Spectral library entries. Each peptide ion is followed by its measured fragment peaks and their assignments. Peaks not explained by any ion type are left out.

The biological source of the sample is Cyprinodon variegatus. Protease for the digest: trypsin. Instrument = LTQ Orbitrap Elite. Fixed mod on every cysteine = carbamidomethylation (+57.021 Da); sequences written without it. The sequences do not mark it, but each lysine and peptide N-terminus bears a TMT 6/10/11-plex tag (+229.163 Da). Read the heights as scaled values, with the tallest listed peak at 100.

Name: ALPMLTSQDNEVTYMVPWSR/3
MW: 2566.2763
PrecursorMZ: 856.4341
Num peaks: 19
175.1190 12 y_1
230.1699 14 intact tag
244.0924 11 int QD
256.1446 12 int PW-CO
273.2126 11 a_1
284.1401 12 int PW
301.2074 29 b_1
396.1571 11 int TYM
414.2911 76 b_2
528.2567 19 y_4-NH3
545.2838 60 y_4
614.3917 11 a_4
642.3846 100 b_4
727.4767 23 a_5
755.4694 44 b_5
775.3877 20 y_6
938.4503 13 y_7
1039.5027 52 y_8
1138.5690 11 y_9
ID confidence: 0.99

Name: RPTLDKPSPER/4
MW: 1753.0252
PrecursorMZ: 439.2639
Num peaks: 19
175.1189 41 y_1
230.1702 53 intact tag
384.1875 11 y_3-NH3
386.2707 9 b_1
401.2141 14 y_3
488.2463 12 y_4
567.3447 16 b_3-NH3
585.2991 38 y_5
795.4550 8 b_5-NH3
812.4835 70 b_5
877.5134 100 p^2+
942.5568 23 y_6
1057.5830 15 y_7
1141.7422 10 a_6
1152.7175 11 b_6-NH3
1169.7389 28 b_6
1325.8287 17 a_8
1353.8230 27 b_8
1368.7642 11 y_10
ID confidence: 0.99

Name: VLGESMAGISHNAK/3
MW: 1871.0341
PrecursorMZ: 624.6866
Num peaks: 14
104.0527 14 imm M
110.0713 74 imm H
230.1702 100 intact tag
301.2440 13 a_1
329.2390 21 b_1
376.2760 39 y_1
442.3219 12 b_2
447.3126 20 y_2
561.3558 45 y_3
628.3848 18 b_4
697.4047 11 b_5-H2O
715.4184 32 b_5
846.4580 8 b_6
974.5190 28 b_8
ID confidence: 0.99